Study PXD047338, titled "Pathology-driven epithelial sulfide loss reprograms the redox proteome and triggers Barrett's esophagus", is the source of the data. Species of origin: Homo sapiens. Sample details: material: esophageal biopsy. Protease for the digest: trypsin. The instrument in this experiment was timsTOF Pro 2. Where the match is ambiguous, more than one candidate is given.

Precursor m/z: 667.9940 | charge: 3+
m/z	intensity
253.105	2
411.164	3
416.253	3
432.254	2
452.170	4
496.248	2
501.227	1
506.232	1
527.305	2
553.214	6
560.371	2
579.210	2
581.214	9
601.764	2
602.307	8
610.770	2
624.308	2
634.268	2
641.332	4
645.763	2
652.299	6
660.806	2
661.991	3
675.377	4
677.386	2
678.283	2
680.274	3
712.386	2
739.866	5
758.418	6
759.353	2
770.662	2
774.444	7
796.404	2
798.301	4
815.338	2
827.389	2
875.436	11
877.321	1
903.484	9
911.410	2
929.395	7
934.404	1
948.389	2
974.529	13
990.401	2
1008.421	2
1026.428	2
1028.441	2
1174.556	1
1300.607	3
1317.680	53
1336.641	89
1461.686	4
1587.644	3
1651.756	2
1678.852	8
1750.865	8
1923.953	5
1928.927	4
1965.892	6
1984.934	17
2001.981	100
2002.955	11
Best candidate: DHASIQM(diox)NVAEVDKVTGR
ID confidence: very likely, 90%
Formula: C81H136N26O31S | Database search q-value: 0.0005
Fragment annotation:
253.105	2	?
411.164	3	b4
416.253	3	?
432.254	2	y4
452.170	4	?
496.248	2	?
501.227	1	?
506.232	1	b5-H2O
527.305	2	?
553.214	6	?
560.371	2	?
579.210	2	?
581.214	9	?
601.764	2	?
602.307	8	?
610.770	2	?
624.308	2	a6
634.268	2	?
641.332	4	?
645.763	2	?
652.299	6	b6
660.806	2	?
661.991	3	precursor-H2O+++
675.377	4	y6
677.386	2	?
678.283	2	?
680.274	3	?
712.386	2	?
739.866	5	y13++
758.418	6	?
759.353	2	?
770.662	2	?
774.444	7	y7
796.404	2	y14++
798.301	4	b7-NH3
815.338	2	b7
827.389	2	?
875.436	11	y16++
877.321	1	?
903.484	9	y8
911.410	2	?
929.395	7	b8
934.404	1	?
948.389	2	?
974.529	13	y9
990.401	2	?
1008.421	2	?
1026.428	2	?
1028.441	2	b9
1174.556	1	?
1300.607	3	?
1317.680	53	?
1336.641	89	?
1461.686	4	y13-NH3
1587.644	3	?
1651.756	2	b15-H2O
1678.852	8	y15
1750.865	8	?
1923.953	5	?
1928.927	4	?
1965.892	6	?
1984.934	17	?
2001.981	100	?
2002.955	11	?